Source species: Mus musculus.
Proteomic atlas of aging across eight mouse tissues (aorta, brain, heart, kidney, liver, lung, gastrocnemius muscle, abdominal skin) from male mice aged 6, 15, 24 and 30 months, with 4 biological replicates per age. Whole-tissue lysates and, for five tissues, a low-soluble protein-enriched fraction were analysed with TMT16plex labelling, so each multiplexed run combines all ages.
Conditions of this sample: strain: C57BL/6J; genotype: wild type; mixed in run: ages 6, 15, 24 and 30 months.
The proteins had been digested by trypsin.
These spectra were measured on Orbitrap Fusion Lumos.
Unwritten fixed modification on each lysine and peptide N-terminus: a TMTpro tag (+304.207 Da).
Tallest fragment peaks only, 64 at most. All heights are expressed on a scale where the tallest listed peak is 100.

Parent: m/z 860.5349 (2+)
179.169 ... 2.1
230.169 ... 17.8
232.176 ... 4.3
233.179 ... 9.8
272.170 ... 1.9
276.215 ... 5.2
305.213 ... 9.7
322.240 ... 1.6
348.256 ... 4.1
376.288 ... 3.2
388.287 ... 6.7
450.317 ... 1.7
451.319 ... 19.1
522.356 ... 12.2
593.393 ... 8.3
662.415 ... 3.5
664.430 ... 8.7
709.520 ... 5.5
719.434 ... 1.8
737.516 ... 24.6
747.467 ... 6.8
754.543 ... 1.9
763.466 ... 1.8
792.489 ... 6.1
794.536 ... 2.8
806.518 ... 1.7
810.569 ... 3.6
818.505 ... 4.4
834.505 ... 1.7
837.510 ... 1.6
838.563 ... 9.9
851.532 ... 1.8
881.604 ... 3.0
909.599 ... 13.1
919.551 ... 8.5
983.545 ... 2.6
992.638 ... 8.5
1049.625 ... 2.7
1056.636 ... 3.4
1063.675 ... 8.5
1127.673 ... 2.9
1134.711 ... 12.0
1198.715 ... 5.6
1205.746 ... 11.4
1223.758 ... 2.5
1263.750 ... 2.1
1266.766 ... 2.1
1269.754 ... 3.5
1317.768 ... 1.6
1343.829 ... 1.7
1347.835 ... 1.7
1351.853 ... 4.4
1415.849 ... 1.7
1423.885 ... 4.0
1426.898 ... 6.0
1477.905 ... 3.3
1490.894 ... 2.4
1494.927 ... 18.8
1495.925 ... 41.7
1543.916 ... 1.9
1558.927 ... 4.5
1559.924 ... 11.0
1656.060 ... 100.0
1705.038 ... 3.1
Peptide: KTAM[Oxidation]AAAK
P(correct): 0.99
Other candidates: none
Modifications: oxidation on M4
Chemical formula: C57[13C]21H137N13[15N]6O20S
Bonds covered: 7 of 7
Species: Mus musculus
Precursor neutral mass: 1719.055 Da
Order taken from the database: none
What each peak is:
ion	m/z
b1+	737.516
y1+	451.319
b3+	909.599
y2+	522.356
b6-CH4SO+	1134.711
b7-CH4SO+	1205.746
b2+	838.563
cleaved tag	305.213
y4+	664.430
y7-CH4SO+	919.551
b5-CH4SO+	1063.675
b4-CH4SO+	992.638
y3+	593.393
y5-CH4SO+	747.467
b6+	1198.715
a1+	709.520
y6-CH4SO+	818.505
a2+	810.569
b7+	1269.754
b4+	1056.636
a3+	881.604
b5+	1127.673
y7+	983.545
prec-H2O++	851.532